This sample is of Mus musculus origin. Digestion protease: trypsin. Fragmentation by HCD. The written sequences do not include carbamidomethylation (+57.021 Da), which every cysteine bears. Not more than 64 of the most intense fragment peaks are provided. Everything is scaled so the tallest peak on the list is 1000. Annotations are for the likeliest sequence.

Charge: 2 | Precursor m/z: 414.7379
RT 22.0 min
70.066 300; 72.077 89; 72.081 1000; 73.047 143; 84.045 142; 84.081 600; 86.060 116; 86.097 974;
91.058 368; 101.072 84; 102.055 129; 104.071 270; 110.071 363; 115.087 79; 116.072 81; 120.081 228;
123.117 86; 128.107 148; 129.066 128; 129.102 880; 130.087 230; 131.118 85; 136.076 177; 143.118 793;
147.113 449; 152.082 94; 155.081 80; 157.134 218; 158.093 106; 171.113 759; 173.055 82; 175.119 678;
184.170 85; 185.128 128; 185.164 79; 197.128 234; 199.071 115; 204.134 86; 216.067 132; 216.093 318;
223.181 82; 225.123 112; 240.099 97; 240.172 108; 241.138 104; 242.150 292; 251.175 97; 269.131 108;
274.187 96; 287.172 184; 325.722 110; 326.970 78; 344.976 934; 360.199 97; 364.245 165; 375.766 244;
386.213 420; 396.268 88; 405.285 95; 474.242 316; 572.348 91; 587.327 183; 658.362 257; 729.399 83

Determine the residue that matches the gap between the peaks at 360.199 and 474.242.
The gap amounts to 114.043; the matching residue is asparagine (N) at residue mass 114.043.

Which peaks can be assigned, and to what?
72.081 immonium V, 86.097 immonium L/I, 143.118 a2+, 171.113 b2+, 175.119 y1+, 474.242 y4+, 242.150 b3+, 658.362 y6+, 587.327 y5+, 84.045 immonium Q-NH3, 158.093 y1-NH3+, 360.199 y3+, 101.072 immonium Q, 729.399 y7+

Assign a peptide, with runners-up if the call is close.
{"VAALNGQR": "99%"}

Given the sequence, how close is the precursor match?
The mass error is -0.1 ppm, as the calculated m/z is 414.7380.

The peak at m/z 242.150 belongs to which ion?
m/z 242.150 is labelled b3+, which refers to the first 3 residues (VAA), charge 1+.

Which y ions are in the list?
y1, y3, y4, y5, y6 and y7.